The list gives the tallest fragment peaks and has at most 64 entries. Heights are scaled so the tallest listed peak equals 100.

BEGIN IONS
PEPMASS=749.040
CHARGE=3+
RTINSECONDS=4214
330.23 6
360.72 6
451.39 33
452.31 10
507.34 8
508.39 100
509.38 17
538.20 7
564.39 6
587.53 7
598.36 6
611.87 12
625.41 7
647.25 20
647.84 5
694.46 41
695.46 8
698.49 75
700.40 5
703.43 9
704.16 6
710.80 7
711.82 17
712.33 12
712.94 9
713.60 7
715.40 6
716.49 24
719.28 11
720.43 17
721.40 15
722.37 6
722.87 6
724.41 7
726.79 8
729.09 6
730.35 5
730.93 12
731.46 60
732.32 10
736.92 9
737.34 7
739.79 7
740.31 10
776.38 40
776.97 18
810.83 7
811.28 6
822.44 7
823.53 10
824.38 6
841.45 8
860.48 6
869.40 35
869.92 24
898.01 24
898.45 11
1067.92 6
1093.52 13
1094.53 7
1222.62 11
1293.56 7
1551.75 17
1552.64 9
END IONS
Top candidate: [+304.2071]-TTGEEN[+0.9840]GVEAEEWGK[+304.2071]
Reliability: probable
Other candidates: -
Backbone bonds with an ion: 11 of 14
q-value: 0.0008
Stretches of unproven order: T1-T2, N6-V8
Assignments: 451.39 is y1, 508.39 is y2, 694.46 is y3, 823.53 is y4, 776.97 is y11^2, 841.45 is y12^2, 507.34 is b2, 564.39 is b3, 822.44 is b5, 1093.52 is b8, 1222.62 is b9, 611.87 is b9^2, 1293.56 is b10, 647.25 is b10^2, 711.82 is b11^2, 1551.75 is b12, 776.38 is b12^2, 869.40 is b13^2, 898.01 is b14^2, 860.48 is b13-H2O^2, 452.31 is y1 isotope, 509.38 is y2 isotope, 695.46 is y3 isotope, 824.38 is y4 isotope, 1094.53 is b8 isotope, 1552.64 is b12 isotope

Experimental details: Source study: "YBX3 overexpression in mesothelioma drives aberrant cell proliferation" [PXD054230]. The sample derives from Homo sapiens. Sample conditions: material: cultured cells; extract: OOPS interface (RNA-bound proteins); mixed conditions: mesothelioma patient-derived cell lines 7T, 8T, 13T and healthy primary control cells. Proteins were subjected to digestion with trypsin. The peptide ions were fragmented by CID; the mass spectrometer was Orbitrap Fusion Lumos. Low-resolution MS/MS; allow 0.5 m/z on fragment masses.